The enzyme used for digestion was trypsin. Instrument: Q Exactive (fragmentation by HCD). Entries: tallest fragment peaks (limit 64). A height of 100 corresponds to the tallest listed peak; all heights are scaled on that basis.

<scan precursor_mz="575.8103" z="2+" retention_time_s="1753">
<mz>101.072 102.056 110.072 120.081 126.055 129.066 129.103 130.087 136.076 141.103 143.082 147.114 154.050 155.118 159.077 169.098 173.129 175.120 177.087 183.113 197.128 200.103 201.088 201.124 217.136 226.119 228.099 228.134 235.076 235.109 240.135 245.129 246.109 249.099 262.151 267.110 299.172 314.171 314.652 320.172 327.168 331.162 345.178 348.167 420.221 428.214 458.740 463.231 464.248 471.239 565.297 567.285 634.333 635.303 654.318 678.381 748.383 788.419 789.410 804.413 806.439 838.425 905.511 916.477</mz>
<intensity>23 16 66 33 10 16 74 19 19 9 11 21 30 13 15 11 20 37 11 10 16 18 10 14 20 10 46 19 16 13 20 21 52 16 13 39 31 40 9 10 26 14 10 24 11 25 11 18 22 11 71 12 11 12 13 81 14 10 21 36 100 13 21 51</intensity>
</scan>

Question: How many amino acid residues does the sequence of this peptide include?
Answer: 11 amino acid residues.

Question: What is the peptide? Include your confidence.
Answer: SGTVQLTTTSR
Est. probability: 99%

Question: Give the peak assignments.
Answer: 175.120 y(1); 262.151 y(2); 464.248 y(4); 565.297 y(5); 678.381 y(6); 806.439 y(7); 905.511 y(8); 246.109 b(3); 345.178 b(4); 788.419 b(8); 789.410 y(7)-NH3; 228.099 b(3)-H2O; 327.168 b(4)-H2O; 101.072 immonium Q

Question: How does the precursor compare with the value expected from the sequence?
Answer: The expected m/z is 575.8068, making the error +6.1 ppm.

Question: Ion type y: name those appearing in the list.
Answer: y1, y2, y4, y5, y6, y7 and y8.

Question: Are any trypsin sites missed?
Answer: It has none.

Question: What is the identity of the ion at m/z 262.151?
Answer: The ion y(2) accounts for m/z 262.151: the last 2 residues (SR), charge 1+.